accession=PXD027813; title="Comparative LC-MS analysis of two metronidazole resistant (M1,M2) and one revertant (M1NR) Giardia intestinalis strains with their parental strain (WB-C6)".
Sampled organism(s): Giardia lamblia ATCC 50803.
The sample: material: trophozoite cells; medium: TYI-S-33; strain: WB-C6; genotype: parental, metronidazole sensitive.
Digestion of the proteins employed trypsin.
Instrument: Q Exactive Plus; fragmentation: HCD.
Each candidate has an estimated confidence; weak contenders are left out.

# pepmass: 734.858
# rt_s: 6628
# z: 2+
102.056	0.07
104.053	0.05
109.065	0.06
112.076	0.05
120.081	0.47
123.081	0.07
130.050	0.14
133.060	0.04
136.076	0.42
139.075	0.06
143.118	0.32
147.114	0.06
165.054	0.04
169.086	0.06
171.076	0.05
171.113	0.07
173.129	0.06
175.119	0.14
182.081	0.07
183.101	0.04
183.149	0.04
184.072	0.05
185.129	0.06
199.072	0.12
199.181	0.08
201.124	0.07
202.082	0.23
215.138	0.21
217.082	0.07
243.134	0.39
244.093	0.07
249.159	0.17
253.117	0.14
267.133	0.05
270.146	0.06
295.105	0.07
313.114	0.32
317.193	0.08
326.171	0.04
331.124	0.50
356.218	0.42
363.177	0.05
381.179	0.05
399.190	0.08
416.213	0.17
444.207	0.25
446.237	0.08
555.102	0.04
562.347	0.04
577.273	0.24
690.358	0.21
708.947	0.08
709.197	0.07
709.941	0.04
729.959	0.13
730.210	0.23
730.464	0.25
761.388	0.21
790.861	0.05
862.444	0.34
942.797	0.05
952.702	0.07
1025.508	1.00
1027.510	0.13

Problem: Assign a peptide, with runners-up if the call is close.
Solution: (ac)-SSNIYTALMEAAR
Estimated probability: 99%
Competing matches: none

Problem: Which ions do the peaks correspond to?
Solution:
- a1, 102.056
- M immonium, 104.053
- b1, 130.050
- Y immonium, 136.076
- y1, 175.119
- internal SN-H2O, 184.072
- internal AL, 185.129
- b2-H2O, 199.072
- internal SN, 202.082
- b2, 217.082
- b3-H2O, 313.114
- y3, 317.193
- b3, 331.124
- a4, 416.213
- b4, 444.207
- y4, 446.237
- y5, 577.273
- y6, 690.358
- y7, 761.388
- y8, 862.444
- y9, 1025.508